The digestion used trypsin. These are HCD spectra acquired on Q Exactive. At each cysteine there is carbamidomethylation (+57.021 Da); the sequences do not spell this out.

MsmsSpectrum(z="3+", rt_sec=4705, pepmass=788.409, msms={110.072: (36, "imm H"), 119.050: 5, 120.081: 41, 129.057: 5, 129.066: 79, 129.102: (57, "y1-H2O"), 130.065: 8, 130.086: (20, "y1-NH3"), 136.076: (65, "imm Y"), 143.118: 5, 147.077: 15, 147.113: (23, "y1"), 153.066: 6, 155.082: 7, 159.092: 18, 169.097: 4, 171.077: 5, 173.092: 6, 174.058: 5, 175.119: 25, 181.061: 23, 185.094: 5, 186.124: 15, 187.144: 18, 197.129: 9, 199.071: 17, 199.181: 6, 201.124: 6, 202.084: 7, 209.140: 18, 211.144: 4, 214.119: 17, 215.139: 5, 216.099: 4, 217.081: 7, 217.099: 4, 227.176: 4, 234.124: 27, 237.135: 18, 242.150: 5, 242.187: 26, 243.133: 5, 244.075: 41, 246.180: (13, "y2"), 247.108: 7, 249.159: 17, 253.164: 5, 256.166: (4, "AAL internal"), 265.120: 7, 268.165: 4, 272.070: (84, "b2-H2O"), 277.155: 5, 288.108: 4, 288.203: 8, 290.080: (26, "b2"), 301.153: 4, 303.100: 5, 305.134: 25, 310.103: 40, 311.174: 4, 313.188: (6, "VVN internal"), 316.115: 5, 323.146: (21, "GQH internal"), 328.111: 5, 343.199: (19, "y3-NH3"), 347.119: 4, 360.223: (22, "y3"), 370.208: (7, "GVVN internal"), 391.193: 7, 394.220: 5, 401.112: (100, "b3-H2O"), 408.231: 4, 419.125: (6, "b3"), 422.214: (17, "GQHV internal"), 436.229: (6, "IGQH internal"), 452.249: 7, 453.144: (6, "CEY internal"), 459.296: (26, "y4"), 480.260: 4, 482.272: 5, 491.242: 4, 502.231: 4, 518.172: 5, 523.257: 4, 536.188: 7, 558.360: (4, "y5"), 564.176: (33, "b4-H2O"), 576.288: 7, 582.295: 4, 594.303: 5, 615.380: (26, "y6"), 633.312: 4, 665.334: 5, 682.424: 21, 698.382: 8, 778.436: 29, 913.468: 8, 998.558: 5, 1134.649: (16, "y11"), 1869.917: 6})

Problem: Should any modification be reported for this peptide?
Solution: No, there is none to report.

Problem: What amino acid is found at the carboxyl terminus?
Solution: K (lysine).

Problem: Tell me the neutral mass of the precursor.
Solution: The neutral mass is 2362.205 Da, from (m/z − 1.00728) × 3.

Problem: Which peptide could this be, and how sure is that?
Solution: ECEYLIGQHVTAALYGVVNVK
Confidence: secure, 99%
Competing matches: none in contention

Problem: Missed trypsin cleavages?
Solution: It has none.

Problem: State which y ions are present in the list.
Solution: y1, y2, y3, y4, y5, y6 and y11.

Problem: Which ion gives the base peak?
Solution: The signal at m/z 401.112 is annotated b3-H2O: the first 3 residues (ECE), charge 1+ after loss of water.